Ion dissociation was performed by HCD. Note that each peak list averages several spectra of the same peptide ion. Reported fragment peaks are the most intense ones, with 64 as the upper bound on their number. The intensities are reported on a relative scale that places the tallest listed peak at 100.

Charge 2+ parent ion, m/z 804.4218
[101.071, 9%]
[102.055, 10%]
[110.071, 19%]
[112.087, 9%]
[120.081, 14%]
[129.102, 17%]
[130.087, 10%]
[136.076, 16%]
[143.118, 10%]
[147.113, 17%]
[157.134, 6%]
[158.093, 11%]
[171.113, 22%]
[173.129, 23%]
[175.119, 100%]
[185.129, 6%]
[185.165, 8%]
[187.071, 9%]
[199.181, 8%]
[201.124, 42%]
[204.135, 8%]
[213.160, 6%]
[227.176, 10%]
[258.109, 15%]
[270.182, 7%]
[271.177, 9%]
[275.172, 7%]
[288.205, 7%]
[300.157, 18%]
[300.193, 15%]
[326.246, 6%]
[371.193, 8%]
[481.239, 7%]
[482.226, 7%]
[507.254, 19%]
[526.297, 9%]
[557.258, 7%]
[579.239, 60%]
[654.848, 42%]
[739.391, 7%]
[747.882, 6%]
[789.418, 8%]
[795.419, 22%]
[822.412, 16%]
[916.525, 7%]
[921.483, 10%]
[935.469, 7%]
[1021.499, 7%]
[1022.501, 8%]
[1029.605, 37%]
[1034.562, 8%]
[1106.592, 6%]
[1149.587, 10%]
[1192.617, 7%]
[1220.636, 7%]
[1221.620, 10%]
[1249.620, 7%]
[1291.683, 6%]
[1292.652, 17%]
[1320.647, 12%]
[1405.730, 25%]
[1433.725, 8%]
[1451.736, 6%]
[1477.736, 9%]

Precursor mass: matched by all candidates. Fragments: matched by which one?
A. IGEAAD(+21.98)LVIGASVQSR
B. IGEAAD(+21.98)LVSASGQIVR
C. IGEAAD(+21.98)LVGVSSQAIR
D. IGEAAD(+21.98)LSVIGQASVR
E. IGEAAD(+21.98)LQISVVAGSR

Best fit: C

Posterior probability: 99%
Explained peaks:
101.071: Q immonium
102.055: E immonium
112.087: R-NH3 immonium
143.118: a2
157.134: AI-CO internal
158.093: y1-NH3
171.113: b2
175.119: y1
185.129: AI internal
185.165: LV-CO internal
187.071: GE internal
213.160: LV internal
258.109: GEA internal
270.182: LVG internal
271.177: y2-NH3
288.205: y2
300.157: b3
371.193: b4
579.239: b6
654.848: y13++
747.882: y15++
795.419: prec-H2O++
916.525: y9
1029.605: y10
1149.587: y11-NH3
1220.636: y12-NH3
1221.620: a13
1249.620: b13
1292.652: a14
1320.647: b14
1405.730: a15
1433.725: b15
1477.736: y15-NH3